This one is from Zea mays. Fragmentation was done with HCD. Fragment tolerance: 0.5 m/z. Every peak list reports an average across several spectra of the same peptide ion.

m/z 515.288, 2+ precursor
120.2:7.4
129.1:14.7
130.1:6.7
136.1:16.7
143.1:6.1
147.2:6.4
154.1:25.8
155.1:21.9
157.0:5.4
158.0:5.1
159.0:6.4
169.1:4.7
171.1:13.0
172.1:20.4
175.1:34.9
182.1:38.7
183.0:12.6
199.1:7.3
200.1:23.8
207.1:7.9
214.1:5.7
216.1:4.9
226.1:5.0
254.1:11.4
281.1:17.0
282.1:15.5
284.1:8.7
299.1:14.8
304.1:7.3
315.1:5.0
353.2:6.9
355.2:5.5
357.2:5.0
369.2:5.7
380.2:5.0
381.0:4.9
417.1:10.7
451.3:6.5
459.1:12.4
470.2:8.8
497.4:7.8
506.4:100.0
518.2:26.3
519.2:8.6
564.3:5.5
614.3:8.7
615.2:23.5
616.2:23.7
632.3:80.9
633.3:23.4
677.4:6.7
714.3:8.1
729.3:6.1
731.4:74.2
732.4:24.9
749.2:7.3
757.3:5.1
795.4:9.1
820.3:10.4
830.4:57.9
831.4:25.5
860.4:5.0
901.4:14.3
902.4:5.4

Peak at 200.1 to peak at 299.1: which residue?
Observed 99.0, residue mass 99.1, matched to valine (V).

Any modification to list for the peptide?
None.

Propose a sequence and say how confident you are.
{"QAVVNTLER": "almost certain"}

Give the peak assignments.
157.0 → y1-H2O
172.1 → a2
175.1 → y1
182.1 → b2-H2O
200.1 → b2
281.1 → b3-H2O
299.1 → b3
304.1 → y2
380.2 → b4-H2O
417.1 → y3
451.3 → y8^2
506.4 → parent-H2O^2
518.2 → y4
519.2 → y4+i
614.3 → y5-H2O
632.3 → y5
633.3 → y5+i
714.3 → y6-NH3
731.4 → y6
732.4 → y6+i
830.4 → y7
831.4 → y7+i
901.4 → y8
902.4 → y8+i

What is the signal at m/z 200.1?
What appears at m/z 200.1 is b2, namely the first 2 residues (QA), charge 1+.

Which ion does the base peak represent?
m/z 506.4 is labelled parent-H2O^2, which refers to the whole peptide after loss of water.

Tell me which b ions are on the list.
b2 and b3.